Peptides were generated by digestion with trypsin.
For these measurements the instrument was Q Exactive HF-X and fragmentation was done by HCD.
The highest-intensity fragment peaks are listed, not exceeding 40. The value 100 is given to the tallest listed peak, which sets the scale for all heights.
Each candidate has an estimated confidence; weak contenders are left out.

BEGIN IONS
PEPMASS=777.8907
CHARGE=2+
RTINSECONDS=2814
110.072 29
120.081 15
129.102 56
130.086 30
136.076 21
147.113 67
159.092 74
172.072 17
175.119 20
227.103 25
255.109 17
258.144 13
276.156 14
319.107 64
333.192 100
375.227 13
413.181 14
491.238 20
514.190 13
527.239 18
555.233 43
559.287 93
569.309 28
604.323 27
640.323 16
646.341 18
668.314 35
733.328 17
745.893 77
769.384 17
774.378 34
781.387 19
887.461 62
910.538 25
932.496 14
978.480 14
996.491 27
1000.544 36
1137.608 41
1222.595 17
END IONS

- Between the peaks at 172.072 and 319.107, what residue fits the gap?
  For a gap of 147.035, the match is methionine (M) with oxidation, with residue mass 147.035.

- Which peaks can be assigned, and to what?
  147.11 is y1, 333.19 is y2, 559.29 is y4, 774.38 is y6, 887.46 is y7, 1000.54 is y8, 1137.61 is y9, 569.31 is y9(2+), 172.07 is b2, 319.11 is b3, 555.23 is b5, 668.31 is b6, 996.49 is b9, 1222.60 is b11, 129.10 is y1-H2O, 130.09 is y1-NH3, 255.11 is b3-CH4SO, 491.24 is b5-CH4SO, 604.32 is b6-CH4SO, 932.50 is b9-CH4SO, 978.48 is b9-H2O, 527.24 is a5, 640.32 is a6, 745.89 is precursor-CH4SO(2+), 769.38 is precursor-NH3(2+), 227.10 is PE internal, 413.18 is PEW internal, 110.07 is imm(H), 159.09 is imm(W)

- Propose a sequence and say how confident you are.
  1. GNM(ox)VHILSQPEWK (confidence 0.99)